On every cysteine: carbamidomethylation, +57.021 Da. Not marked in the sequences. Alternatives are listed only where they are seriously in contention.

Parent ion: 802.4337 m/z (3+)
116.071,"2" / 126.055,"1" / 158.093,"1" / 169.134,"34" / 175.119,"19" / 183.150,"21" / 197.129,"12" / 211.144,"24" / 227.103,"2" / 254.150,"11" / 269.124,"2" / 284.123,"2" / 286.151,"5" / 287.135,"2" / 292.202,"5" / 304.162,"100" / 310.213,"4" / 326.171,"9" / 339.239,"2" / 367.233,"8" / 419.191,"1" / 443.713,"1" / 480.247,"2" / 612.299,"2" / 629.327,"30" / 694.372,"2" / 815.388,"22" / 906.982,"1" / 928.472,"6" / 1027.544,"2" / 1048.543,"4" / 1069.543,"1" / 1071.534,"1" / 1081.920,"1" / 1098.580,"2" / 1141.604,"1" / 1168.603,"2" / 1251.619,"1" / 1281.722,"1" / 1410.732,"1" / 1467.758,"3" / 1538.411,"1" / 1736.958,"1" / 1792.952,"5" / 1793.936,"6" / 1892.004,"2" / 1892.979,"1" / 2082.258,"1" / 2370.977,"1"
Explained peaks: 158.093 y1-NH3 | 169.134 int. PV-CO | 175.119 y1 | 183.150 a2 | 197.129 int. PV | 211.144 b2 | 227.103 int. PE | 254.150 int. PVG | 284.123 int. GPE | 286.151 y2-H2O | 287.135 y2-NH3 | 292.202 b3-H2O | 304.162 y2 | 310.213 b3 | 326.171 int. PID | 339.239 a4 | 367.233 b4 | 419.191 y3 | 480.247 int. PVGPE | 612.299 y5-NH3 | 629.327 y5 | 694.372 b7 | 815.388 y7 | 906.982 y16^2 | 928.472 y8 | 1027.544 y9 | 1048.543 y19^2
Top candidate: IPVGPETLGRIMNVIGEPIDER (confident, 99%)
Formula: C105H177N29O33S
Theoretical neutral mass: 2404.2784 Da
Precursor mass error: +0.3 ppm
Intensity explained: 89%
Cleavages seen: 12 of 21
Source protein: ATP synthase F(1) complex subunit beta, mitochondrial (ATP5F1B, P06576)
Residues: 134-155
Protein's organism: Homo sapiens
Observed mass: 2404.279 Da
Residues whose order the peaks leave open: I1-P2, P5-E6, L8-N13, G16-E17, P18-I19

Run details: Sample species: Homo sapiens. The digesting enzyme was trypsin. Ion dissociation was performed by HCD.